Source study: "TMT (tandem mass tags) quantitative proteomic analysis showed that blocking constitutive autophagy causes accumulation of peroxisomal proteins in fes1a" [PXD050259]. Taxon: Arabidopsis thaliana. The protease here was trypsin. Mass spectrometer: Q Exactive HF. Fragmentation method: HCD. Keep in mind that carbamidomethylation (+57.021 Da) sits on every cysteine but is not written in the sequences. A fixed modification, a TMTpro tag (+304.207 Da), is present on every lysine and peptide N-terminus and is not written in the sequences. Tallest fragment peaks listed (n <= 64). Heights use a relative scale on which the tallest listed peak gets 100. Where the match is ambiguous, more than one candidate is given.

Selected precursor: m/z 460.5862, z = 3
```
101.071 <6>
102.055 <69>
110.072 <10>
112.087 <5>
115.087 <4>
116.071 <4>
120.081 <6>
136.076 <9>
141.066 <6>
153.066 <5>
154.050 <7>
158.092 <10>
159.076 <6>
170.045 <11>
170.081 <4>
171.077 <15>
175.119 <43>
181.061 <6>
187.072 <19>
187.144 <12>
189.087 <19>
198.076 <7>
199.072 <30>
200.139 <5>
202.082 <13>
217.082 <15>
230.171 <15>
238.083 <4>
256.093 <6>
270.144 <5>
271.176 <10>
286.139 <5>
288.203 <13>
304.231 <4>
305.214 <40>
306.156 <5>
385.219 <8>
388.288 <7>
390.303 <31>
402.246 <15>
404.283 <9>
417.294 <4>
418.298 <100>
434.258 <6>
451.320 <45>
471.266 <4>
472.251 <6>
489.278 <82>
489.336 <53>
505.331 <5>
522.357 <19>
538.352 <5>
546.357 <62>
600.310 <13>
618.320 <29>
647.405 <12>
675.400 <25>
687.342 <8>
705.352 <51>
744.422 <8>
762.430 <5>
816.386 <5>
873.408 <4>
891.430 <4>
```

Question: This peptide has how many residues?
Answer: The peptide is 10 residues long.

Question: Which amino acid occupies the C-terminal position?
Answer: R, arginine.

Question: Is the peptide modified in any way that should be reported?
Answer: Modifications to report: none.

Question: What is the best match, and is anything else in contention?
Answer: LAGESESNLR
Conf.: 99%

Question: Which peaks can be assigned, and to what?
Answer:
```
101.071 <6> ?
102.055 <69> imm E
110.072 <10> ?
112.087 <5> imm R-NH3
115.087 <4> ?
116.071 <4> ?
120.081 <6> ?
136.076 <9> ?
141.066 <6> ?
153.066 <5> ?
154.050 <7> ?
158.092 <10> y1-NH3
159.076 <6> internal-GE-CO
170.045 <11> ?
170.081 <4> ?
171.077 <15> ?
175.119 <43> y1
181.061 <6> ?
187.072 <19> internal-GE
187.144 <12> ?
189.087 <19> internal-ES-CO
198.076 <7> ?
199.072 <30> internal-ES-H2O
200.139 <5> ?
202.082 <13> internal-SN
217.082 <15> internal-ES
230.171 <15> ?
238.083 <4> ?
256.093 <6> ?
270.144 <5> ?
271.176 <10> y2-NH3
286.139 <5> ?
288.203 <13> y2
304.231 <4> ?
305.214 <40> tag ion
306.156 <5> ?
385.219 <8> y3-NH3
388.288 <7> ?
390.303 <31> a1
402.246 <15> y3
404.283 <9> ?
417.294 <4> ?
418.298 <100> b1
434.258 <6> ?
451.320 <45> ?
471.266 <4> y4-H2O
472.251 <6> y4-NH3
489.278 <82> y4
489.336 <53> b2
505.331 <5> ?
522.357 <19> ?
538.352 <5> ?
546.357 <62> b3
600.310 <13> y5-H2O
618.320 <29> y5
647.405 <12> a4
675.400 <25> b4
687.342 <8> y6-H2O
705.352 <51> y6
744.422 <8> b5-H2O
762.430 <5> b5
816.386 <5> y7-H2O
873.408 <4> y8-H2O
891.430 <4> ?
```

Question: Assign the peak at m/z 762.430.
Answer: The peak at m/z 762.430 is b5: the first 5 residues (LAGES), charge 1+.

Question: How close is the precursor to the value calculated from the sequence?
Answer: The calculated m/z is 460.5865, so the error is -0.7 ppm.

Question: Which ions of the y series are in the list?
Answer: y1, y2, y3, y4, y5 and y6.